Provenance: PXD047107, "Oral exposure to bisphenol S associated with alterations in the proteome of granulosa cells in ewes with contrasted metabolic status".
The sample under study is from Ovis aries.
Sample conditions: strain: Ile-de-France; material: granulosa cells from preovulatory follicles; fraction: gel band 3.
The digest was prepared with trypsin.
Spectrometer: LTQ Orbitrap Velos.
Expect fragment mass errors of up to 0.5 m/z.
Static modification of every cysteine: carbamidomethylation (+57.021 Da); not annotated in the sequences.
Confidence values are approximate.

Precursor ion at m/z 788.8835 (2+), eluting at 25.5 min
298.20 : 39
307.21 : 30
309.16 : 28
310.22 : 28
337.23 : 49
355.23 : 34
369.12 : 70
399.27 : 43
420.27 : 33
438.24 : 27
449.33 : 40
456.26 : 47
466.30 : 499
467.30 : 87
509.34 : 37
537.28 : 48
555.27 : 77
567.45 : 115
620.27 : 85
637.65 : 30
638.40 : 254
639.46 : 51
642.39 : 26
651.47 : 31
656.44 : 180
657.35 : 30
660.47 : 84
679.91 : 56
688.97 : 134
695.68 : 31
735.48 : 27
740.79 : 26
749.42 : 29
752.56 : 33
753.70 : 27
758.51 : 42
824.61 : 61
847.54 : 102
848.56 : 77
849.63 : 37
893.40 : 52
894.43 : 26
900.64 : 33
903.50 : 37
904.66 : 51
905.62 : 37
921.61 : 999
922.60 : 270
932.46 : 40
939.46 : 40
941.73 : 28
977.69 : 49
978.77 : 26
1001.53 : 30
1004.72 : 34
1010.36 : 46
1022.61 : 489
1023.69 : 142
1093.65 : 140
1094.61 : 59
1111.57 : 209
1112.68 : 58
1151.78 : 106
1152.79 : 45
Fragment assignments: y4 at 466.30, y5 at 567.45, y8 at 824.61, y9 at 921.61, y10 at 1022.61, y11 at 1151.78, y13++ at 660.47, y14++ at 688.97, b4 at 355.23, b6 at 555.27, b7 at 656.44, b10 at 939.46, b12 at 1111.57, y4-NH3 at 449.33, y7-H2O at 749.42, y9-H2O at 903.50, y10-H2O at 1004.72, b4-H2O at 337.23, b6-H2O at 537.28, b8-H2O at 735.48, b12-H2O at 1093.65, y6 or b7-H2O at 638.40, y4 M+1 at 467.30, b7 M+1 at 657.35, y9 M+1 at 922.60, y10 M+1 at 1023.69, b12-H2O M+1 at 1094.61, b12 M+1 at 1112.68, y11 M+1 at 1152.79
Match: AEGPAETPGEATPPPR
Estimated confidence: secure
Other candidates: n/a
Modifications: none; Formula: C67H105N19O25; Explained intensity: 75%; Backbone bonds with an ion: 10 of 15; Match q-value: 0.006; Measured neutral mass: 1575.752 Da; Specificity: one end was not made by the enzyme